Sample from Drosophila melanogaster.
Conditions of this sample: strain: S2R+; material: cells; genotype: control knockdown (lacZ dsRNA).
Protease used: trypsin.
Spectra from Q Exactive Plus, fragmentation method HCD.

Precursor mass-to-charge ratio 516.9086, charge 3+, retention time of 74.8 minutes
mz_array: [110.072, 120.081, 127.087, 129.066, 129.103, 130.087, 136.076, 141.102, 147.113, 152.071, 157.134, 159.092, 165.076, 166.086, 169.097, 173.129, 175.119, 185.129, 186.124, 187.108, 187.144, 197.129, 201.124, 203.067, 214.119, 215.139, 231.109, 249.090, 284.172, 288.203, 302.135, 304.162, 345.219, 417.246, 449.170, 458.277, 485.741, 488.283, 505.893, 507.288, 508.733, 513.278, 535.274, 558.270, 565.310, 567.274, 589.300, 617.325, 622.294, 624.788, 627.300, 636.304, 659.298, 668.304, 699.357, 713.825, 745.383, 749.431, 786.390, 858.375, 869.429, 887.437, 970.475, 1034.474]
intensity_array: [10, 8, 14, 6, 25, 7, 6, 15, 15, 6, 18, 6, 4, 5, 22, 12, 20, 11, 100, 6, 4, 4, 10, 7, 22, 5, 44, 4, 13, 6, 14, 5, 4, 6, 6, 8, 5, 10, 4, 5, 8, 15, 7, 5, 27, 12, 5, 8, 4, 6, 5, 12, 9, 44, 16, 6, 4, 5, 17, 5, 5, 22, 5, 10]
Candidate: NVSDVM(+15.99)TSWTQHK (prob. 99%)
Modified residues: oxidation on M6
Precursor error: +0.1 ppm
Intensity explained: 59%
Bonds covered: 10 of 12
Precursor neutral mass: 1547.704 Da
Annotation:
- 147.113: y1+
- 284.172: y2+
- 513.278: y4+
- 699.357: y5+
- 786.390: y6+
- 887.437: y7+
- 1034.474: y8+
- 567.274: y9++
- 624.788: y10++
- 668.304: y11++
- 214.119: b2+
- 129.103: y1-H2O+
- 130.087: y1-NH3+
- 869.429: y7-H2O+
- 970.475: y8-CH4SO+
- 508.733: y8-H2O++
- 535.274: y9-CH4SO++
- 558.270: y9-H2O++
- 636.304: y11-CH4SO++
- 659.298: y11-H2O++
- 186.124: a2+
- 169.097: internal-VS-H2O
- 187.108: internal-VS
- 203.067: internal-SD
- 249.090: internal-M(+15.99)T
- 302.135: internal-VSD
- 449.170: internal-SDVM(+15.99)
- 110.072: H immonium
- 159.092: W immonium